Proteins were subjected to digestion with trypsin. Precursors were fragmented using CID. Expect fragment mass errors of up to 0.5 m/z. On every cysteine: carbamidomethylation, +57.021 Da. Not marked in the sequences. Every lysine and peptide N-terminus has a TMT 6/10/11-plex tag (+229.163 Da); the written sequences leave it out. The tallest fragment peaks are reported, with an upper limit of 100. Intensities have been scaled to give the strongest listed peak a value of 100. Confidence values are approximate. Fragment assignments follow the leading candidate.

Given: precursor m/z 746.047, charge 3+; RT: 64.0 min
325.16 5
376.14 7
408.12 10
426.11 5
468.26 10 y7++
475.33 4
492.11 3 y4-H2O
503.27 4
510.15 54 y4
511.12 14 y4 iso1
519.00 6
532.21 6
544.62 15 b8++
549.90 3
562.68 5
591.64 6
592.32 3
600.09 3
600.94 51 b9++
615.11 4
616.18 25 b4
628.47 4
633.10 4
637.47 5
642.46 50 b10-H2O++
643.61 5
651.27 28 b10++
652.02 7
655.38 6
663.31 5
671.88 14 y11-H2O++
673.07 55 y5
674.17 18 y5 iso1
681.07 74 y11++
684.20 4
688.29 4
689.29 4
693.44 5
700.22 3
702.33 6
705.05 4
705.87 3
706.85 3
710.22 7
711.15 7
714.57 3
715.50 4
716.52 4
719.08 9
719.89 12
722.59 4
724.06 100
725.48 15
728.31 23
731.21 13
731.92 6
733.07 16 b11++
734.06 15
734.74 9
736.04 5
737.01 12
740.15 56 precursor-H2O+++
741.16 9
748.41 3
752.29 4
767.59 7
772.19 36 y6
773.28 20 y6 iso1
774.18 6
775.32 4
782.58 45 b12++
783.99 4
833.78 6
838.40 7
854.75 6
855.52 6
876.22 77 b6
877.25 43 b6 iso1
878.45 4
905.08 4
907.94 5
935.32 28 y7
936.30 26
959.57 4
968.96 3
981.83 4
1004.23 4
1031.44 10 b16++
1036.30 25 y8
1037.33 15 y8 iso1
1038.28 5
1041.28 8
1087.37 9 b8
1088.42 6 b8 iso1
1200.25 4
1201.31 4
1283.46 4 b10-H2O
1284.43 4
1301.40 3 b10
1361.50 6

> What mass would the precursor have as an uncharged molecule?
In daltons, 2235.119, from (m/z − 1.00728) × 3.

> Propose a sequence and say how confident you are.
ASDIMEPNLTYVYPHTR
Posterior probability: 0.99

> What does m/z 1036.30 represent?
m/z 1036.30 is assigned as y8, that is, the last 8 residues (TYVYPHTR), charge 1+.

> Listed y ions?
y4, y5, y6, y7, y8 and y11.

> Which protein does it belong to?
H(+)/Cl(-) exchange transporter 6 (Clcn6, O35454), residues 602 to 618; it is shared, with other genes numbering 1.